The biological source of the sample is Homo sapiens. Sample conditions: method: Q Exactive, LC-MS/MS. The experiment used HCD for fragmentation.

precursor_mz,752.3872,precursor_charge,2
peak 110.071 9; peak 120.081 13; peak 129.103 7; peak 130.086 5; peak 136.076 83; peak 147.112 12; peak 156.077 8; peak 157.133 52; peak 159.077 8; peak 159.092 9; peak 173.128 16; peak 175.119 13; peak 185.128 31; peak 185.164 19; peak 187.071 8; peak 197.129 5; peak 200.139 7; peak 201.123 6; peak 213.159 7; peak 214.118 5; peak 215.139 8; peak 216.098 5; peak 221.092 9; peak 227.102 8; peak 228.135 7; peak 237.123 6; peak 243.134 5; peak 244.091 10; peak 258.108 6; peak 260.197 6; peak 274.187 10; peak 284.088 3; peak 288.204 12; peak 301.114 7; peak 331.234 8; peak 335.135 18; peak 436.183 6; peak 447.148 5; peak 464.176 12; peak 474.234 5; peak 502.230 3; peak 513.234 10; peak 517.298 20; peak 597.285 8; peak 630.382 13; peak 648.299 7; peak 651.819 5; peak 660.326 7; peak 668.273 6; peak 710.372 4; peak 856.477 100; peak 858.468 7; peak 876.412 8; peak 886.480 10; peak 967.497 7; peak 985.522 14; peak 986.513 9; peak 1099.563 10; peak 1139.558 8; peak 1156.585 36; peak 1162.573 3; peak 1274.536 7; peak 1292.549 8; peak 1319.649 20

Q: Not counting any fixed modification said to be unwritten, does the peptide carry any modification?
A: No modification to report.

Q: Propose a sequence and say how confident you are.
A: AIYGNEPEIGEALK
P(correct): 99%

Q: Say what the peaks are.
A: 147.112 -> y1+; 260.197 -> y2+; 331.234 -> y3+; 517.298 -> y5+; 630.382 -> y6+; 856.477 -> y8+; 985.522 -> y9+; 1099.563 -> y10+; 1156.585 -> y11+; 1319.649 -> y12+; 660.326 -> y12++; 185.128 -> b2+; 648.299 -> b6+; 129.103 -> y1-H2O+; 130.086 -> y1-NH3+; 1139.558 -> y11-NH3+; 651.819 -> y12-NH3++; 502.230 -> b5-NH3+; 157.133 -> a2+; 159.077 -> internal-GE-CO; 187.071 -> internal-GE; 215.139 -> internal-EI-CO; 216.098 -> internal-NE-CO; 221.092 -> internal-YG; 227.102 -> internal-EP; 243.134 -> internal-EI; 244.091 -> internal-NE; 258.108 -> internal-GEA; 301.114 -> internal-GNE; 335.135 -> internal-YGN; 464.176 -> internal-YGNE; 597.285 -> internal-PEIGEA; 136.076 -> immonium Y